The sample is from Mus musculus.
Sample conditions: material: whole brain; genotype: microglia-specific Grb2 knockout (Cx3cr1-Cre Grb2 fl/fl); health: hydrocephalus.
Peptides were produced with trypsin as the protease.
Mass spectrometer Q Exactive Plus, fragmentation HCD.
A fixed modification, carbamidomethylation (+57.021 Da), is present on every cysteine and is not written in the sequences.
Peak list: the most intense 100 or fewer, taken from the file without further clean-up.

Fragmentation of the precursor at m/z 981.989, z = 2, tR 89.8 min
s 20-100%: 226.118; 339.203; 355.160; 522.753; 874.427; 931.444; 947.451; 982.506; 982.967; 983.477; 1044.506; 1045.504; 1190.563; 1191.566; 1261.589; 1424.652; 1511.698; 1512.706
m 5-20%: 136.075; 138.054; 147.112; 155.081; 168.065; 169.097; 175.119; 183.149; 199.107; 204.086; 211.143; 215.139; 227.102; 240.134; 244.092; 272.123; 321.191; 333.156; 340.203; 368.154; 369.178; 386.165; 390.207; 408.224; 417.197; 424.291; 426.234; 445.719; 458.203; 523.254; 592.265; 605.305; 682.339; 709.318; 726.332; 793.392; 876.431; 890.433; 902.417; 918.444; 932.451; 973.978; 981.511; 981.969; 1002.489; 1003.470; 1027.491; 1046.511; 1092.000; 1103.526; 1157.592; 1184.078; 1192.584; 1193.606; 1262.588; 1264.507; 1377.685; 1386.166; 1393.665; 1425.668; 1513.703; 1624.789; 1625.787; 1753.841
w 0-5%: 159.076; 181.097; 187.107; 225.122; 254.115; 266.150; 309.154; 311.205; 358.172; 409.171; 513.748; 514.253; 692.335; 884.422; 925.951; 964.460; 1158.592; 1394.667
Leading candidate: IPQISYASTAPELSDNTR (very high)
PTMs: none | Elemental formula: C84H135N23O31 | Share of listed intensity explained: 37% | Cleavages seen: 12 of 17 | From protein: Metabotropic glutamate receptor 8 (Grm8, P47743)
Fragment matches: 136.08 (imm. Y), 175.12 (y1), 183.15 (a2), 211.14 (b2), 311.21 (a3), 321.19 (b3-H2O), 339.20 (b3), 340.20 (b3 isotope), 390.21 (y3), 409.17 (int. SYAS), 426.23 (int. PQIS), 592.27 (y5), 931.44 (y8), 932.45 (y8 isotope), 1002.49 (y9), 1103.53 (y10), 1190.56 (y11), 1191.57 (y11 isotope), 1261.59 (y12), 1262.59 (y12 isotope), 1424.65 (y13), 1425.67 (y13 isotope), 1511.70 (y14), 1512.71 (y14 isotope), 1513.70 (y14 2nd isotope), 1624.79 (y15), 1625.79 (y15 isotope)